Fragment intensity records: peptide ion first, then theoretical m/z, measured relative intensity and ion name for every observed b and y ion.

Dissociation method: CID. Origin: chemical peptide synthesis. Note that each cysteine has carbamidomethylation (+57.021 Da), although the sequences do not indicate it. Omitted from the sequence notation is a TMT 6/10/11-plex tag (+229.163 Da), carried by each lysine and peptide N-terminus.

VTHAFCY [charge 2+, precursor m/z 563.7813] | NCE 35
319.695	22	b4++
329.239	3	b1
342.112	34	y2
393.229	29	b5++
430.286	6	b2
473.244	100	b6++
489.180	11	y3
567.345	4	b3
638.382	34	b4
697.276	2	y5
785.451	55	b5
798.324	1	y6